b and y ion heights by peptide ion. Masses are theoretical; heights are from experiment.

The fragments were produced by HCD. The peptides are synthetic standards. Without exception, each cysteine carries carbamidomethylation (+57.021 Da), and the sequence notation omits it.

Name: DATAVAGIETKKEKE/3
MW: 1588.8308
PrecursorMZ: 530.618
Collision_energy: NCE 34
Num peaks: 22
148.060 7 y1
187.071 37 b2
276.155 12 y2
288.119 17 b3
359.156 6 b4
381.721 5 y6++
405.198 4 y3
446.243 5 y7++
502.785 7 y8++
531.295 39 y9++
533.293 12 y4
566.814 100 y10++
616.348 74 y11++
651.867 49 y12++
661.388 6 y5
702.391 42 y13++
762.436 15 y6
891.478 21 y7
1004.562 4 y8
1061.584 13 y9
1132.621 13 y10
1231.689 1 y11

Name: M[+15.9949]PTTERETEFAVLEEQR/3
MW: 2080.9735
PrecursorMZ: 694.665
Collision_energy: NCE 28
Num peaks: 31
175.119 5 y1
245.095 26 b2
303.178 18 y2
337.677 10 y5++
346.143 3 b3
387.211 6 y6++
432.220 19 y3
481.716 5 b8++
496.264 4 y8++
546.237 34 b9++
561.263 61 y4
619.772 40 b10++
655.290 72 b11++
674.347 100 y5
704.824 23 b12++
753.881 4 y12++
761.366 4 b13++
773.415 52 y6
818.402 7 y13++
825.888 1 b14++
844.452 30 y7
868.926 24 y14++
919.450 36 y15++
962.425 3 b8
967.976 40 y16++
991.521 14 y8
1091.467 15 b9
1120.563 3 y9
1238.536 5 b10
1309.573 11 b11
1408.641 5 b12

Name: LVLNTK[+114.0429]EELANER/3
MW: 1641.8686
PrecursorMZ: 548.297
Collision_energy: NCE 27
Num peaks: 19
175.119 7 y1
213.160 43 b2
301.666 3 y5++
304.162 6 y2
326.244 4 b3
418.204 17 y3
489.242 42 y4
541.334 2 b5
551.778 10 y8++
602.302 45 y9++
659.323 27 y10++
715.865 100 y11++
731.368 18 y6
765.400 25 y12++
860.411 28 y7
912.515 2 b7
1041.557 5 b8
1102.549 7 y8
1203.596 5 y9

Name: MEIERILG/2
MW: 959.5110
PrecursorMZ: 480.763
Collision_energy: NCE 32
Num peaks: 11
189.123 4 y2
261.090 32 b2
330.163 7 b5++
374.174 1 b3
386.705 1 b6++
458.309 10 y4
587.351 31 y5
659.318 16 b5
700.435 100 y6
772.402 10 b6
829.478 54 y7

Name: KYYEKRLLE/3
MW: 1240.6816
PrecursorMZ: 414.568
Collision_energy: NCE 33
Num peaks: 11
148.060 99 y1
261.145 13 y2
292.166 12 b2
434.737 9 b6++
475.769 56 y7++
530.330 31 y4
547.821 5 b8++
557.301 71 y8++
658.425 73 y5
787.467 100 y6
950.531 41 y7

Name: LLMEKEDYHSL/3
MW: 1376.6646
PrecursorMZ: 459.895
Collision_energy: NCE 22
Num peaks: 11
219.134 2 y2
227.175 12 b2
446.214 3 y7++
510.735 5 y8++
519.256 2 y4
576.255 100 y9++
623.792 4 b10++
632.798 39 y10++
634.283 1 y5
763.326 2 y6
891.421 2 y7

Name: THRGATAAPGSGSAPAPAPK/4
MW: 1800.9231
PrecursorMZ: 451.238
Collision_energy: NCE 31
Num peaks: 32
147.113 2 y1
206.631 3 y4++
239.114 2 b2
244.166 28 y2
290.676 38 y6++
312.664 2 b6++
315.203 2 y3
326.195 3 y7++
336.505 1 b11+++
348.183 11 b7++
383.701 45 b8++
384.523 2 b13+++
395.215 2 b3
412.255 46 y4
432.228 7 b9++
452.236 2 b4
460.738 25 b10++
483.293 13 y5
504.254 10 b11++
518.775 2 y12++
523.274 2 b5
532.765 13 b12++
576.281 11 b13++
580.345 100 y6
611.800 2 b14++
624.321 1 b6
651.382 7 y7
695.358 10 b7
738.414 13 y8
766.395 77 b8
795.436 2 y9
920.470 3 b10

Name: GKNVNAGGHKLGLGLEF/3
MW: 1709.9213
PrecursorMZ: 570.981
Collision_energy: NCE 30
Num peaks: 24
166.086 100 y1
186.124 55 b2
295.129 12 y2
300.167 12 b3
399.235 10 b4
418.212 4 b9++
482.260 7 b10++
507.293 4 y9++
513.278 7 b5
538.802 3 b11++
564.314 3 y11++
567.312 12 b12++
584.315 7 b6
623.854 14 b13++
635.340 6 y6
652.365 28 b14++
656.854 9 y13++
698.358 6 b8
706.388 8 y14++
708.907 67 b15++
763.410 31 y15++
773.428 73 b16++
835.417 4 b9
876.519 4 y8